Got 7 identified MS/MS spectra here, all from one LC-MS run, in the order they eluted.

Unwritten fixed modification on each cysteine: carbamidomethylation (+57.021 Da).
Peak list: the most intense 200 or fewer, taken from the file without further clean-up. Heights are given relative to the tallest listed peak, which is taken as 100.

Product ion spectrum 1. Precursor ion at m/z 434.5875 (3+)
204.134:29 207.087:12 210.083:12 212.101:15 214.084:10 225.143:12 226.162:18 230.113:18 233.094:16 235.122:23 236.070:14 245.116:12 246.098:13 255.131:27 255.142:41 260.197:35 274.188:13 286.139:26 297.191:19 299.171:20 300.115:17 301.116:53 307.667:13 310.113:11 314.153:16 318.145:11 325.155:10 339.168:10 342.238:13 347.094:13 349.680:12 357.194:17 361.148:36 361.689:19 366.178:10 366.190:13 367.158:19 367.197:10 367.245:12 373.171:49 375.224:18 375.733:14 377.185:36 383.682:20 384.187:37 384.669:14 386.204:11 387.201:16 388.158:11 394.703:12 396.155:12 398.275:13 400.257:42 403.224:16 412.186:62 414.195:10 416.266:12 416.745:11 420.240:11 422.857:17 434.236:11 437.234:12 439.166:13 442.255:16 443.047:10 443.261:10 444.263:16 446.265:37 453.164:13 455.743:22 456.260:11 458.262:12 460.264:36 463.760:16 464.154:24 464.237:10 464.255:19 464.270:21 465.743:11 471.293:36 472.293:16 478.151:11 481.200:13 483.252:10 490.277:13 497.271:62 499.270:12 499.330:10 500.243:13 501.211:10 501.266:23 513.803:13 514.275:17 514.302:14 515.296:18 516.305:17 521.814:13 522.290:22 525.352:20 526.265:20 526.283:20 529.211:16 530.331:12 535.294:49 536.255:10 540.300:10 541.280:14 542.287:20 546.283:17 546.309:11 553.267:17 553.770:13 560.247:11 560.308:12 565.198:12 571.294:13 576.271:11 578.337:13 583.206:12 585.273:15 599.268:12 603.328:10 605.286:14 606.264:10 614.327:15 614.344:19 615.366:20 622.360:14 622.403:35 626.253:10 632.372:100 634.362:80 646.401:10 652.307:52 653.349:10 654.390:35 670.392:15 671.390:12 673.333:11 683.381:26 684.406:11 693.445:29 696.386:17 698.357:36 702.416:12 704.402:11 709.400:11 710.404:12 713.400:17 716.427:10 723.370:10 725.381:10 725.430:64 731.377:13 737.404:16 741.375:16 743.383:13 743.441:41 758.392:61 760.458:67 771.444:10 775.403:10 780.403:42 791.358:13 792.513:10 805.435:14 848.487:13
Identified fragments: 260.197: y2; 375.224: y3; 412.186: b4-NH3; 420.240: b8-NH3++; 446.265: y4; 464.270: b9++; 514.302: a5; 542.287: b5; 614.344: y6-H2O; 632.372: y6; 670.392: b6; 671.390: b6 M+1; 743.441: y7-NH3; 760.458: y7
Likeliest peptide: KDANIKSVADLK (confidence 0.90)
Error: +4.3 ppm; Bonds covered: 5 of 11; Taxon: Brucella abortus

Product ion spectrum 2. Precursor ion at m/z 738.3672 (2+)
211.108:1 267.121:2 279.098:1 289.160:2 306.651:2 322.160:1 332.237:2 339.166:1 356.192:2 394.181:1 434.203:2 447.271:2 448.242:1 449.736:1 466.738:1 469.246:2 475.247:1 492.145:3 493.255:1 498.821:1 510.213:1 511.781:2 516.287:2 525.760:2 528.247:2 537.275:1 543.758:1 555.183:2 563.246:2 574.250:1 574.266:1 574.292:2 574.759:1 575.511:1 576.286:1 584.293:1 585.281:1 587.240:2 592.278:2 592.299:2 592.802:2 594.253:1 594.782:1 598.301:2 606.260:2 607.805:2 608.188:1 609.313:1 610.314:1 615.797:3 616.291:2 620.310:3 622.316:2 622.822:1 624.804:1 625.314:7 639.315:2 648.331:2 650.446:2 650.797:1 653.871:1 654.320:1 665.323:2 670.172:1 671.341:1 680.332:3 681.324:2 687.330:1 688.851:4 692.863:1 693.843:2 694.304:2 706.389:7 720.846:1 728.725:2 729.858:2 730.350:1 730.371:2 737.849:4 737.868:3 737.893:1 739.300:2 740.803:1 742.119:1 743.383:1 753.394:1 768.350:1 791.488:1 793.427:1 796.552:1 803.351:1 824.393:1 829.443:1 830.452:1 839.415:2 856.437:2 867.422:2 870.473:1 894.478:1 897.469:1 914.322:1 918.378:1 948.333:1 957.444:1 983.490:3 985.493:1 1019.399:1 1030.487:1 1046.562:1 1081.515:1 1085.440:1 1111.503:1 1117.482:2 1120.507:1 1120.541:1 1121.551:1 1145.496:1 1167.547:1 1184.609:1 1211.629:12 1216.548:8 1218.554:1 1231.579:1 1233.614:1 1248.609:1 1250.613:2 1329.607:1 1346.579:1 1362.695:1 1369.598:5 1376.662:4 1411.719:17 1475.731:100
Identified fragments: 211.108: b2-NH3; 339.166: b3-NH3; 356.192: b3; 434.203: b7++; 475.247: b4-H2O; 493.255: b4; 592.299: y5-NH3; 609.313: y5; 615.797: y10-H2O++; 616.291: y10-NH3++; 624.804: y10++; 665.323: b11++; 680.332: y11-NH3++; 729.858: precursor-NH3++; 768.350: b6; 839.415: a7; 867.422: b7; 983.490: y8; 1030.487: b8; 1081.515: b9-CH4SO; 1120.541: y9; 1121.551: y9 M+1; 1145.496: b9; 1184.609: y10-CH4SO; 1216.548: b10; 1231.579: y10-NH3; 1248.609: y10; 1329.607: b11; 1376.662: y11; 1475.731: precursor
Likeliest peptide: VQQHQM(+15.99)VYDALK (confidence 0.90)
Error: -2.7 ppm; Bonds covered: 10 of 11; Taxon: Brucella abortus

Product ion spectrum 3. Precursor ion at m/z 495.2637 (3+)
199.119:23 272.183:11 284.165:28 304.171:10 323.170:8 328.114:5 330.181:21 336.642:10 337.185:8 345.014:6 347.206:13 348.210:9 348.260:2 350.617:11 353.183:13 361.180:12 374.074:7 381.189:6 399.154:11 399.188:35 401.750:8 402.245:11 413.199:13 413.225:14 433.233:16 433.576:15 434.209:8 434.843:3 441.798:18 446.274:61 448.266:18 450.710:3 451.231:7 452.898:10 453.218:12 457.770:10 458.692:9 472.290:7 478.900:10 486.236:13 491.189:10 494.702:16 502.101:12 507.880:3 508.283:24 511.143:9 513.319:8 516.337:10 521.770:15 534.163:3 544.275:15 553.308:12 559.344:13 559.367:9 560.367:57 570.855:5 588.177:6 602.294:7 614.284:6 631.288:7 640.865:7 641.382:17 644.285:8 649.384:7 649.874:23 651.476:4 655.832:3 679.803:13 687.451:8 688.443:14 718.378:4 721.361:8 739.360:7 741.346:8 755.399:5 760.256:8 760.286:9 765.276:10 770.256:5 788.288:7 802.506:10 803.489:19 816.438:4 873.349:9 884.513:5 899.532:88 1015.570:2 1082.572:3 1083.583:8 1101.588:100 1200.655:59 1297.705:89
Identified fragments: 328.114: int. DPD; 330.181: y3-NH3; 347.206: y3; 399.188: int. PVSD; 401.750: y7++; 446.274: y4; 559.367: y5; 687.451: y6; 899.532: y8; 1083.583: y10-H2O; 1101.588: y10; 1200.655: y11; 1297.705: y12
Likeliest peptide: GEPVSDPDKIVTAR (confidence 0.99)
Error: +1.0 ppm; Bonds covered: 9 of 13; Taxon: Brucella abortus

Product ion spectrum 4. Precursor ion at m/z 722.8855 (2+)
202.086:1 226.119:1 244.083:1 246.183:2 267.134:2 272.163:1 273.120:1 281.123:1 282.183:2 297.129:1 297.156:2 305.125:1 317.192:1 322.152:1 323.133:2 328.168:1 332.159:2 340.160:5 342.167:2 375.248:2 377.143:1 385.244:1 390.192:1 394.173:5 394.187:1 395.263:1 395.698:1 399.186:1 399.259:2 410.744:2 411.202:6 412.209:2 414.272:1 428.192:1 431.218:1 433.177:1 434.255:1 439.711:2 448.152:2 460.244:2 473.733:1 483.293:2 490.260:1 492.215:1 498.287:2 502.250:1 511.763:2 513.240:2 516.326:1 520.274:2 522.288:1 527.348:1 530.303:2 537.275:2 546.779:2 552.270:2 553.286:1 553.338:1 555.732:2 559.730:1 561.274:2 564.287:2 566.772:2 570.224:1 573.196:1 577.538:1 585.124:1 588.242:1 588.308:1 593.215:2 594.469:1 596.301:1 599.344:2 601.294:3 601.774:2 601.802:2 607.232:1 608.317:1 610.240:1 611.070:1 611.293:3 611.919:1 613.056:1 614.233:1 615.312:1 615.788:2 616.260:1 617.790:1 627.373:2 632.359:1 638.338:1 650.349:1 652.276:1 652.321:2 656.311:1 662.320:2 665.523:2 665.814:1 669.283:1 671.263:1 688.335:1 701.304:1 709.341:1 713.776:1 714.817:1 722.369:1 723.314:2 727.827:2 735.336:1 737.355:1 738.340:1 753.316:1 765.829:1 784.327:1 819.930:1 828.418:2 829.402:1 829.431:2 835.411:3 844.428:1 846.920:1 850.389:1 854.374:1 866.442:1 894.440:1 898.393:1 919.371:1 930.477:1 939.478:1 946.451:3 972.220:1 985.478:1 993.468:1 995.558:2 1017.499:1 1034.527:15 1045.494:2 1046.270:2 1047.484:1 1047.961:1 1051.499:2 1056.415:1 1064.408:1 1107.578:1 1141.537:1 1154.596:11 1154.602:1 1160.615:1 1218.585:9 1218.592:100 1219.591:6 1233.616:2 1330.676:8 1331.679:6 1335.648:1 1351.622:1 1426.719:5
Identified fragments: 226.119: int. PAG; 273.120: int. GTGG; 282.183: int. IPA; 395.263: b4; 530.303: y4; 552.270: y11-H2O++; 553.338: b6; 561.274: y11++; 601.294: y12-NH3++; 835.411: y7; 993.468: y9; 1154.596: y12-CH4SO; 1218.592: y12; 1219.591: y12 M+1
Likeliest peptide: LIPAGTGGM(+15.99)TNQIR (confidence 0.90)
Error: +4.2 ppm; Bonds covered: 7 of 13; Taxon: Brucella abortus

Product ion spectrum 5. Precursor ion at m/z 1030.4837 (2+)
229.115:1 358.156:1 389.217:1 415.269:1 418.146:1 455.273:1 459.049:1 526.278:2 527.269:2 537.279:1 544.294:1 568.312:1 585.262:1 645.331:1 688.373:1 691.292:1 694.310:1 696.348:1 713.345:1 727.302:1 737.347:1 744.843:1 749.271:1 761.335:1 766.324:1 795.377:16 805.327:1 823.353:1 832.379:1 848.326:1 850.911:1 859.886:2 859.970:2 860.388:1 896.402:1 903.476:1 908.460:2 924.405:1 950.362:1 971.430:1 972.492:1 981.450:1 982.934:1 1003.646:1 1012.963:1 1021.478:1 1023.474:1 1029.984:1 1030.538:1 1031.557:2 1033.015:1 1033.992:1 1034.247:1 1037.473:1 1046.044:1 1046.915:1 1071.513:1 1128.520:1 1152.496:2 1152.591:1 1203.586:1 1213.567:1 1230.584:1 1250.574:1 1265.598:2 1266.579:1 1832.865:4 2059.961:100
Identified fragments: 229.115: b2; 389.217: y3; 526.278: y4; 527.269: y9-H2O++; 744.843: y14++; 795.377: y7; 859.886: y16++; 860.388: y16++ M+1; 908.460: y8; 971.430: b10-H2O; 1021.478: precursor-H2O++; 1071.513: y9; 1152.496: b11; 1265.598: b12; 2059.961: precursor
Likeliest peptide: VEITESGDTGYIPGDHVDR (confidence 0.90)
Error: +1.7 ppm; Bonds covered: 8 of 18; Taxon: Brucella abortus

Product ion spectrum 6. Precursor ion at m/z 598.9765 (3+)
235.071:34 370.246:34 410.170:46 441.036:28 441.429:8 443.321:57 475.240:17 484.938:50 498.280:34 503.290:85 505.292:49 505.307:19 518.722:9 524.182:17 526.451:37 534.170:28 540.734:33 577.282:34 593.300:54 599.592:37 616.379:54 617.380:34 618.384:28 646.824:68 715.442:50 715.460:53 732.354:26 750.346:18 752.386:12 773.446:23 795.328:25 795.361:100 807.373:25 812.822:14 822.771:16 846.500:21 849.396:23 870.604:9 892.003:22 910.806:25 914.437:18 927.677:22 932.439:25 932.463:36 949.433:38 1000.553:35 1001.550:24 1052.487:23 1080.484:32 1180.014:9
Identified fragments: 503.290: y4; 540.734: b10++; 593.300: precursor-NH3+++; 616.379: y5; 617.380: y5 M+1; 618.384: y5 M+2; 646.824: b12++; 715.442: y6; 795.361: b7; 846.500: y7; 949.433: b9; 1000.553: y9; 1001.550: y9 M+1; 1080.484: b10
Likeliest peptide: LHLDDSNPGMVIVQTR (confidence 0.90)
Error: -1.0 ppm; Bonds covered: 5 of 15; Taxon: Brucella abortus

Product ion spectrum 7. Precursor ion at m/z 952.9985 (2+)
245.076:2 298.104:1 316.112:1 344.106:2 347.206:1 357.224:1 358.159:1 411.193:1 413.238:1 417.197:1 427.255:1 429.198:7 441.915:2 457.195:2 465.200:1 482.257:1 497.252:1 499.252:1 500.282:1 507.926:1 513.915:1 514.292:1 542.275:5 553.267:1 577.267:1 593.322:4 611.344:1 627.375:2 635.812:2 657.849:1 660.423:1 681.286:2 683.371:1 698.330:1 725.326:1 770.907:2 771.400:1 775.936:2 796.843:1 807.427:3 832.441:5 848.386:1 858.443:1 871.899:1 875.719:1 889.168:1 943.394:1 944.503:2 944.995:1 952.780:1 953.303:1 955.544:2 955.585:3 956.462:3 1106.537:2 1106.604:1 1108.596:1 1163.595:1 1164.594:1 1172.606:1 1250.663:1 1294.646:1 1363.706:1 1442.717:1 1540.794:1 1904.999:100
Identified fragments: 347.206: y3-H2O; 358.159: b3; 429.198: b4; 542.275: b5; 593.322: y5; 1163.595: y11; 1164.594: y11 M+1; 1294.646: b13-H2O; 1363.706: y13; 1540.794: b15
Likeliest peptide: LEDALLSGDKQAAEVAFK (confidence 0.90)
Error: -3.5 ppm; Bonds covered: 6 of 17; Taxon: Brucella abortus

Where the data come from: Taxonomy: Brucella abortus. Experimental condition: material: cell lysate; extract: Strep-tag affinity pull-down of MpcA (MagStrep XT beads). Protein cleavage by trypsin. Measured on timsTOF Pro.